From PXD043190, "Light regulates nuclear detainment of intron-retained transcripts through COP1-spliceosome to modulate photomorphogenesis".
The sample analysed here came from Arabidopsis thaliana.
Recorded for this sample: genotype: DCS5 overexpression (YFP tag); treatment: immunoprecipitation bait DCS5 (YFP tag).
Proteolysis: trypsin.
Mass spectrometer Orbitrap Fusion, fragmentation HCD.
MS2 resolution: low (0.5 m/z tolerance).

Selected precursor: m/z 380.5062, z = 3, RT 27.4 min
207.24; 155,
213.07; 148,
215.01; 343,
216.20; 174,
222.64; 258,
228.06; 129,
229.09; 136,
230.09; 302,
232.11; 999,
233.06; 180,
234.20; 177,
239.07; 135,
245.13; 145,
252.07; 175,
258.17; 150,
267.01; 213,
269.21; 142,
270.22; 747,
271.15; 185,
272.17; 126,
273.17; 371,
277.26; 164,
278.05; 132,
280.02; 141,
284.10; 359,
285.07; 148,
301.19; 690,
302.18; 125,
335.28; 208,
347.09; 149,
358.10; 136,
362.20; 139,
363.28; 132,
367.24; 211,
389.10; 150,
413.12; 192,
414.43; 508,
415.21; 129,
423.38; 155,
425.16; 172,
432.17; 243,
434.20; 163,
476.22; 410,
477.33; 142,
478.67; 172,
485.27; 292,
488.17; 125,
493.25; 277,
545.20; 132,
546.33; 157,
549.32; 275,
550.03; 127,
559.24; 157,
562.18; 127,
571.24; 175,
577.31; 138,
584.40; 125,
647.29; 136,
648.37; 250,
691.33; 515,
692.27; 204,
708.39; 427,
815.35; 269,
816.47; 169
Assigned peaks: [(232.11, "y2"), (493.25, "y4"), (708.39, "y7"), (423.38, "y8 2+"), (432.17, "b3"), (245.13, "b4 2+"), (546.33, "b5"), (647.29, "b6")]
Assignment: MYHGGTNFGR
Probability: 0.95
Calculated mass: 1138.4978 Da | Matched intensity: 17% | Cleavages seen: 6 of 9 | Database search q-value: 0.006 | Precursor neutral mass: 1138.497 Da